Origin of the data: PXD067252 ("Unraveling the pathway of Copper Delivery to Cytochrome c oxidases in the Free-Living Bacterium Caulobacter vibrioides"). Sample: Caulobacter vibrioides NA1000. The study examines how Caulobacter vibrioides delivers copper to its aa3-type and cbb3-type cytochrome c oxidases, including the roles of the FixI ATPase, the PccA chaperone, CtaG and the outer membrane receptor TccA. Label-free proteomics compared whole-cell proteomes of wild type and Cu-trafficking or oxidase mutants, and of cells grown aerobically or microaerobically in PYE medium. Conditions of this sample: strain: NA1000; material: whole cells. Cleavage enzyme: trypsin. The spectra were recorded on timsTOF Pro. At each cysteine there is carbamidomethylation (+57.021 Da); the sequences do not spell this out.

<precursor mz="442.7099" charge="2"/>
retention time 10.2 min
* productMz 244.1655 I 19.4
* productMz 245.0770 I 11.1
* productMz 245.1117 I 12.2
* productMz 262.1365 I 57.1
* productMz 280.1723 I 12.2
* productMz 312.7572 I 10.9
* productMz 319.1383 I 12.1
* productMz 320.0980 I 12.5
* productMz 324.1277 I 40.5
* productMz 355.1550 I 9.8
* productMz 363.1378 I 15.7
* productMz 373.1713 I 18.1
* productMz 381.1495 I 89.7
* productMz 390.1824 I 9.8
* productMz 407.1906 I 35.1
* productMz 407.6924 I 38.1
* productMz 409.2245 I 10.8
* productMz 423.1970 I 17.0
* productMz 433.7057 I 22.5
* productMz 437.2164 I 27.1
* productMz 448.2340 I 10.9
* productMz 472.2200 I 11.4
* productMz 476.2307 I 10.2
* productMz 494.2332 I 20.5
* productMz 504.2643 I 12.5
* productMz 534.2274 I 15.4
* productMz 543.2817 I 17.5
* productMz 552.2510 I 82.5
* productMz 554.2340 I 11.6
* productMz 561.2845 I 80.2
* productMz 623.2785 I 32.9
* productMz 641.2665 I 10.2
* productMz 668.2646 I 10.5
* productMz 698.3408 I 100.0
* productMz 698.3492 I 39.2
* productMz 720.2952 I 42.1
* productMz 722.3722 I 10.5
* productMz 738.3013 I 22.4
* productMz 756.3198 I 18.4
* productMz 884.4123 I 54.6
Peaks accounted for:
- y2, 262.1365
- y4, 504.2643
- y5, 561.2845
- y6, 698.3492
- y7++, 407.1906
- b3, 324.1277
- b4, 381.1495
- b5, 494.2332
- b6, 623.2785
- b7, 738.3013
- y2-NH3, 245.1117
- y3-H2O, 373.1713
- y5-H2O, 543.2817
- b4-H2O, 363.1378
- b7-H2O, 720.2952
- precursor-H2O++, 433.7057
- precursor, 884.4123
- internal ED, 245.0770
- internal DHGL, 423.1970
Peptide call: ADHGLEDK
Estimated confidence: very strong
Mods: none; Calculated mass: 883.4036 Da; Precursor error: +1.9 ppm; Intensity explained: 59%; From protein: Histidinol-phosphatase (CCNA_02335, A0A0H3CA67); Protein positions: 32-39; Stretches of unproven order: none